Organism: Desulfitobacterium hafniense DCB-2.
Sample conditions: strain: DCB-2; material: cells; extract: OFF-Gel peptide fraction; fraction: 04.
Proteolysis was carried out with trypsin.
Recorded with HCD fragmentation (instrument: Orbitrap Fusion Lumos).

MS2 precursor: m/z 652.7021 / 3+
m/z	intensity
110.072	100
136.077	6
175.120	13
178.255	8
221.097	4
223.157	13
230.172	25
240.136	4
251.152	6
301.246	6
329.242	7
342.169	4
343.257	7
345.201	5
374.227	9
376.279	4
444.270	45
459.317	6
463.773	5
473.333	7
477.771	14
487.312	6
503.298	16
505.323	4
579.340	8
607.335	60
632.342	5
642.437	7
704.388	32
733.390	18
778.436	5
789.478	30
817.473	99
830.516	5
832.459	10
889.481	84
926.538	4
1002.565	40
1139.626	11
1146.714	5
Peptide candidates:
1. (tmt)-VDYPLHIGVTEAGTVR, probability 0.99
Mods: a TMT 6/10/11-plex tag on the N-terminus
Monoisotopic mass: 1955.0679 Da
Protein match: 4-hydroxy-3-methylbut-2-en-1-yl diphosphate synthase (flavodoxin) (ispG, B8FR29)
Protein positions: 193-208
Taxon: Desulfitobacterium hafniense
Order taken from the database: A12-V15
Annotated peaks: 175.120 (y1), 503.298 (y5), 632.342 (y6), 733.390 (y7), 832.459 (y8), 889.481 (y9), 1002.565 (y10), 1139.626 (y11), 329.242 (b1), 444.270 (b2), 607.335 (b3), 704.388 (b4), 817.473 (b5), 477.771 (b6²⁺), 301.246 (a1), 579.340 (a3), 789.478 (a5), 223.157 (int. LH-CO), 251.152 (int. LH), 110.072 (imm. H), 136.077 (imm. Y), 230.172 (intact tag)